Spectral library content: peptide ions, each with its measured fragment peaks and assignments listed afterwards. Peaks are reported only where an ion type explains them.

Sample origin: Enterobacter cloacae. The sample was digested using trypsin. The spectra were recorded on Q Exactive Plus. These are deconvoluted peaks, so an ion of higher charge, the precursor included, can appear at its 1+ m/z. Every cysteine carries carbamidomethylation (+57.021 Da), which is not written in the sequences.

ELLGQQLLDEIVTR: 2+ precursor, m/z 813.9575
171.113[5] internal LG; 175.119[13] y1+; 186.088[10] internal GQ; 199.181[3] internal LL-CO; 215.140[42] a2+; 225.124[9] b2-H2O+; 227.176[2] internal LL; 243.134[49] b2+
257.125[4] internal QQ; 276.167[18] y2+; 299.172[16] internal LGQ; 314.146[8] internal GQQ; 338.208[17] b3-H2O+; 356.219[6] b3+; 375.236[23] y3+; 395.230[7] b4-H2O+
412.257[4] internal LLGQ; 413.241[3] b4+; 427.230[8] internal LGQQ; 488.321[16] y4+; 523.286[10] b5-H2O+; 541.303[5] b5+; 617.363[35] y5+; 651.348[7] b6-H2O+
669.359[5] b6+; 732.391[60] y6+; 764.429[8] b7-H2O+; 782.441[3] b7+; 845.475[89] y7+; 958.559[83] y8+; 1068.609[10] y9-H2O+; 1069.593[24] y9-NH3+
1086.618[67] y9+; 1196.671[13] y10-H2O+; 1197.658[9] y10-NH3+; 1214.675[19] y10+; 1254.671[17] y11-NH3+; 1271.698[100] y11+; 1367.758[7] y12-NH3+; 1384.782[24] y12+
ID confidence: near certain

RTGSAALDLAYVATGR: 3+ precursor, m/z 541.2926
136.076[50] Imm-Y; 157.134[10] internal AL-CO; 158.092[5] b3++; 159.077[6] internal TG; 171.113[5] internal VA; 175.120[21] y1+; 185.129[7] internal AL; 201.124[6] internal LD-CO
229.119[8] internal LD; 232.142[6] y2+; 300.157[6] internal ALD; 333.186[13] y3+; 404.227[41] y4+; 473.249[6] b5+; 503.293[47] y5+; 544.287[31] b6+
657.370[6] b7+; 666.360[59] y6+; 737.400[32] y7+; 772.398[100] b8+; 885.484[15] b9+; 956.520[31] b10+; 965.507[8] y9+; 1119.582[5] b11+
ID confidence: near certain

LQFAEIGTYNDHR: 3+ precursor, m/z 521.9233
110.072[3] Imm-H; 120.081[26] Imm-F; 136.076[15] Imm-Y; 173.092[4] internal AE-CO; 175.119[17] y1+; 191.118[18] internal FA-CO; 201.087[17] internal AE; 214.155[3] a2+
219.113[32] internal FA; 225.124[15] b2-NH3+; 242.150[29] b2+; 248.139[3] internal QF-CO; 276.135[3] internal QF; 312.178[58] y2+; 330.145[7] internal FAE-H2O; 348.156[28] internal FAE
427.206[4] y3+; 541.249[15] y4+; 589.294[3] b5+; 704.312[28] y5+; 787.347[3] y6-H2O+; 805.359[19] y6+; 844.368[12] y7-H2O+; 862.382[100] y7+
957.451[13] y8-H2O+; 975.466[41] y8+; 1086.499[16] y9-H2O+; 1104.509[16] y9+; 1175.549[9] y10+; 1322.615[3] y11+; 1432.658[6] y12-H2O+
ID confidence: near certain

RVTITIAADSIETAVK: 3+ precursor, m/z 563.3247
129.103[40] y1-H2O+; 130.087[15] y1-NH3+; 147.113[31] y1+; 201.124[14] y4-NH3++; 418.266[16] y4+; 553.349[60] b5-H2O+; 571.357[95] b5+; 656.449[23] a6+
684.442[100] b6+; 747.430[36] y7+; 755.482[50] b7+; 862.453[46] y8+; 933.491[40] y9+; 1004.530[22] y10+
ID confidence: near certain

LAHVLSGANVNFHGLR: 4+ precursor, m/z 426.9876
120.081[44] Imm-F; 129.066[5] internal GA; 145.061[12] internal SG; 175.119[31] y1+; 186.088[6] internal AN; 186.124[29] internal NV-CO; 209.104[21] internal AH; 209.140[7] internal HV-CO
214.120[11] internal NV; 237.135[10] internal HV; 241.645[11] y4++; 243.109[6] internal GAN; 308.174[18] internal AHV; 315.180[9] y5++; 322.188[69] b3+; 345.225[41] y3+
393.263[12] a4+; 421.257[26] b4+; 421.736[11] y7++; 470.248[9] y8-NH3++; 482.285[45] y4+; 506.346[27] a5+; 514.273[5] y9++; 534.341[6] b5+
542.791[8] y10++; 629.353[41] y5+; 660.385[11] b7-H2O+; 678.396[7] b7+; 743.396[100] y6+; 842.468[16] y7+; 956.512[26] y8+; 1171.611[6] y11+
ID confidence: near certain